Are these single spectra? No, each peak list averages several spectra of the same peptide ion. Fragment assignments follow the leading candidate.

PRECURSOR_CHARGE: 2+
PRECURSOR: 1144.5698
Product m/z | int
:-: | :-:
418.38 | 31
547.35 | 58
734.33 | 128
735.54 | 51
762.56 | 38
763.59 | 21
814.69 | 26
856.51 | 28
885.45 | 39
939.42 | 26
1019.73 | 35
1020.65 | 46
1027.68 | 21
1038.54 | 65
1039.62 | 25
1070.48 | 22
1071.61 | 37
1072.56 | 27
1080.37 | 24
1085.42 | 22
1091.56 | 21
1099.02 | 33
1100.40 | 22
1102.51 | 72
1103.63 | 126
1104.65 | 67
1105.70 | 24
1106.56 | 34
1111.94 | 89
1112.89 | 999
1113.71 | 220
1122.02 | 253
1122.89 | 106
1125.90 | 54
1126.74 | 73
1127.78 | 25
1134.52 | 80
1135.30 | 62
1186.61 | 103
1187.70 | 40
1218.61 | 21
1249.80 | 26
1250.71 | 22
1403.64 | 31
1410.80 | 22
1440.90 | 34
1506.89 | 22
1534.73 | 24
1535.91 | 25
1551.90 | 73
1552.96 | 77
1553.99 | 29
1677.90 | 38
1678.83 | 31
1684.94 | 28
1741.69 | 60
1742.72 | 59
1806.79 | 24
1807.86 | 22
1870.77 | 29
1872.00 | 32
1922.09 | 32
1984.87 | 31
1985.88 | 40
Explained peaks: 856.51: y6; 1102.51: y8; 1403.64: y10; 1741.69: y14; 1870.77: y15; 418.38: b1; 547.35: b2; 885.45: b6; 1071.61: b7; 1186.61: b8; 1085.42: y8-NH3; 1072.56: b7 M+1; 1187.70: b8 M+1; 1742.72: y14 M+1
Peptide call: [+304.2054]-LEGPIAWDVM[+15.9949]YNFEQR (very likely, 90%)
Bond coverage: 6 of 15

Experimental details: The biological material was derived from Arabidopsis thaliana. How were the ions fragmented? By CID. Fragment masses are of low resolution, good to about 0.5 m/z.